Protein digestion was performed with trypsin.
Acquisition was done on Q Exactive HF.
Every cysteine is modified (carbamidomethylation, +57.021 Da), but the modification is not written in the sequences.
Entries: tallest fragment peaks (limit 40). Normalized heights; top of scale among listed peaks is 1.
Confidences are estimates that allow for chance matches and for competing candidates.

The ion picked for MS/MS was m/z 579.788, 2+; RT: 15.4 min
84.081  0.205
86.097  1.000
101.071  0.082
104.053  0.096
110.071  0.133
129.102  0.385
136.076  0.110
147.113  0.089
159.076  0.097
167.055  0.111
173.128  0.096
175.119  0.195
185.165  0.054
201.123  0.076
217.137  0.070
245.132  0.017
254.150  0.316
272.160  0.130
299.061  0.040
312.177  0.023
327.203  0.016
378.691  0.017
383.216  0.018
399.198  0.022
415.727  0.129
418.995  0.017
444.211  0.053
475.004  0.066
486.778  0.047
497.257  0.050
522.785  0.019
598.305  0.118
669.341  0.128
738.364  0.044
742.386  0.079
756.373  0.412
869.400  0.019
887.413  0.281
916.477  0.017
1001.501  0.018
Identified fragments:
175.119 y(1)
312.177 y(2)
383.216 y(3)
497.257 y(4)
598.305 y(5)
669.341 y(6)
756.373 y(7)
378.691 y(7)(2+)
887.413 y(8)
444.211 y(8)(2+)
159.076 b(2)
272.160 b(3)
738.364 y(7)-18
869.400 y(8)-18
254.150 b(3)-18
173.128 int. SI-28
201.123 int. SI
217.137 int. IM-28
245.132 int. IM
86.097 immonium L/I
104.053 immonium M
110.071 immonium H
Top hit: ASIMSATNAHR
Certainty: very strong
Chemical formula: C46H79N17O16S | Intensity explained: 69% | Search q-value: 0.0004 | Observed mass: 1157.561 Da